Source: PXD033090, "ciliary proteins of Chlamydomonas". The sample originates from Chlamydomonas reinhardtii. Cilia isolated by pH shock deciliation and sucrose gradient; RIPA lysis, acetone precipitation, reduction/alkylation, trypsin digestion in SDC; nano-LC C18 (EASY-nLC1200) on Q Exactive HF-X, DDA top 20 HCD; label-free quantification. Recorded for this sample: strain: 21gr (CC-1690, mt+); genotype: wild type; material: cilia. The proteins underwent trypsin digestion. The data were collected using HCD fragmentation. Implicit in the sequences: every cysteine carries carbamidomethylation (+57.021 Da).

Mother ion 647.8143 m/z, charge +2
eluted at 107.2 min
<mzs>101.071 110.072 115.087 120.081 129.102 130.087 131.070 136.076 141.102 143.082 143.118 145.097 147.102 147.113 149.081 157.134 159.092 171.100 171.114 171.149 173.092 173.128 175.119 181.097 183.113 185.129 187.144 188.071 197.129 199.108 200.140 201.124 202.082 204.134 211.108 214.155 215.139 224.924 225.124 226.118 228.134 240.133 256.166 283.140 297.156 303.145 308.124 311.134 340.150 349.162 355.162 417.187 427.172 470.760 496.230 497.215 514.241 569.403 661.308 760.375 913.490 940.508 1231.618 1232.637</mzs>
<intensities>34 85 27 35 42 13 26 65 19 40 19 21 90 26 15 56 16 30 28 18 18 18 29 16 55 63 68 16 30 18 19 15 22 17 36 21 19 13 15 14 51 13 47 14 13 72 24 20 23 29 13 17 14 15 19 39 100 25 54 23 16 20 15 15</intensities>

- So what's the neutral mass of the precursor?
  The neutral mass is 1293.614 Da, from (m/z − 1.00728) × 2.

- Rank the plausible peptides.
  LNSGYVFPNHF
Chance of being right: 99%
Alternative assignments: none

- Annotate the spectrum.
  y(2) = 303.145 | y(3) = 417.187 | y(4) = 514.241 | y(5) = 661.308 | y(6) = 760.375 | b(2) = 228.134 | y(4)-H2O = 496.230 | y(4)-NH3 = 497.215 | b(2)-NH3 = 211.108 | b(3)-H2O = 297.156 | b(4)-NH3 = 355.162 | a(2) = 200.140 | internal SGY = 308.124 | internal PNH = 349.162 | immonium H = 110.072 | immonium F = 120.081 | immonium Y = 136.076

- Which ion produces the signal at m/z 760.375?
  That peak, m/z 760.375, is y(6): the last 6 residues (VFPNHF), charge 1+.

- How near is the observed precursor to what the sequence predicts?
  Calculation gives m/z 647.8144, hence an error of -0.1 ppm.